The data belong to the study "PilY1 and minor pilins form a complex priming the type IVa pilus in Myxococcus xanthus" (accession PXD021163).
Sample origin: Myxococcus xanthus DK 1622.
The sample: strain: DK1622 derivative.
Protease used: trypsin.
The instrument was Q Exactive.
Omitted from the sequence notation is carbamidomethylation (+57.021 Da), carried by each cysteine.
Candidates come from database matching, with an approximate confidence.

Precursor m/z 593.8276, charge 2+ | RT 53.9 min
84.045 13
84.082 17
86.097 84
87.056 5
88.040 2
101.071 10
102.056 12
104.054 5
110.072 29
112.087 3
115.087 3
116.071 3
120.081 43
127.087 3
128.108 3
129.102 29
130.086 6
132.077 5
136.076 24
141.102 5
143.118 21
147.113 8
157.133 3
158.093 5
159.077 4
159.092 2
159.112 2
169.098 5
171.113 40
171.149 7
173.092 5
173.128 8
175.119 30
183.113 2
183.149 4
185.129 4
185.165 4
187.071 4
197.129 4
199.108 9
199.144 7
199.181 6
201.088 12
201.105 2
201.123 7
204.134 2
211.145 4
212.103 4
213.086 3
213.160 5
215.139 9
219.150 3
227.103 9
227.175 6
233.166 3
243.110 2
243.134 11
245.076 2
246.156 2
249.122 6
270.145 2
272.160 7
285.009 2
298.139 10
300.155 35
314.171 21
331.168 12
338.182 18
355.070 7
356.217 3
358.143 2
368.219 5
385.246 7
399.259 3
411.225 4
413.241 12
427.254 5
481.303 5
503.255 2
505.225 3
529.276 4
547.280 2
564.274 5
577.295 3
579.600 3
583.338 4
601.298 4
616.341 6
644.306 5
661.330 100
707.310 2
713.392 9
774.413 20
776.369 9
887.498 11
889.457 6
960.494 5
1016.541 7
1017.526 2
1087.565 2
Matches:
1. VAELLPPEYR - confident, 99%
Chemical formula: C55H87N13O16
Intensity explained: 60%
Bonds covered: 7 of 9
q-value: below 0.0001
Protein: Acyltransferase domain protein (MXAN_6017, Q1CZM1)
Species: Myxococcus xanthus
Stretches of unproven order: V1-A2, P7-E8
Assignments: {"84.045": "imm(E-H2O)", "86.097": "imm(L/I)", "102.056": "imm(E)", "112.087": "imm(R-NH3)", "136.076": "imm(Y)", "143.118": "a2", "158.093": "y1-NH3", "171.113": "b2", "173.092": "internal AE-CO", "175.119": "y1", "183.149": "internal LP-CO", "199.108": "internal PE-CO", "199.181": "internal LL-CO", "201.088": "internal AE", "211.145": "internal LP", "215.139": "internal EL-CO", "227.103": "internal PE", "227.175": "internal LL", "243.134": "internal EL", "272.160": "a3", "300.155": "b3", "314.171": "internal AEL", "331.168": "y5 2+", "338.182": "y2", "356.217": "internal ELL", "385.246": "a4", "413.241": "b4", "427.254": "internal AELL", "564.274": "y4", "644.306": "y5-NH3", "661.330": "y5", "774.413": "y6", "887.498": "y7", "1016.541": "y8"}